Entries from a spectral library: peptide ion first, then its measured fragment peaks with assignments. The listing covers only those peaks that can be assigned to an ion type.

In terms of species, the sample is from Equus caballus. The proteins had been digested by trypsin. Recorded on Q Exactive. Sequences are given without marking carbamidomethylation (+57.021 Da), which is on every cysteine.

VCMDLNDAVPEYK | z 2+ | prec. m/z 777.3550
104.053 151 Imm-M
129.103 233 y1-H2O
130.087 94 y1-NH3
133.043 140 Imm-C(cam)
136.076 175 Imm-Y
143.118 108 internal-AV-CO
147.113 151 y1
169.134 65 internal-VP-CO
171.113 49 internal-AV
197.129 80 internal-VP
199.108 66 internal-PE-CO
227.103 288 internal-PE
230.077 49 internal-ND
232.112 150 a2
247.075 41 internal-MD
260.107 422 b2
264.084 70 internal-CM-CO
286.140 100 internal-DAV
292.079 66 internal-CM
292.166 60 y2-H2O
301.115 90 internal-NDA
310.177 502 y2
390.167 143 internal-PEY
400.184 24 internal-NDAV
407.106 225 internal-CMD
421.209 52 y3-H2O
439.220 25 y3
506.174 54 b4
518.263 62 y4-H2O
536.273 999 y4
635.340 46 y5
821.402 38 y7
935.447 66 y8
1163.556 51 y10
1294.597 48 y11
1295.596 57 y11 M+1
Match probability: 0.99

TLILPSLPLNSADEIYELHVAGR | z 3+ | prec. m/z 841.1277
102.055 40 Imm-E
110.072 65 Imm-H
136.076 203 Imm-Y
157.097 50 internal-PS-CO
167.082 183 internal-PS-H2O
175.119 111 y1
183.150 218 internal-LP-CO
185.092 172 internal-PS
187.144 534 a2
199.181 71 internal-LI-CO
201.123 55 internal-SL
202.082 35 internal-NS
211.144 171 internal-LP
214.130 20 y2-H2O
215.139 999 b2
227.175 35 internal-LI
232.141 65 y2
280.166 121 internal-LPS-H2O
298.176 98 internal-LPS
303.178 104 y3
325.187 113 internal-PLN
328.223 265 b3
402.246 76 y4
412.218 34 internal-PLNS
539.306 121 y5
652.391 97 y6
781.429 74 y7
892.454 65 y16²⁺
944.496 140 y8
1057.577 55 y9
1186.621 68 y10
1301.650 103 y11
1372.688 67 y12
1459.723 94 y13
1573.763 77 y14
1783.896 94 y16
Match probability: 0.99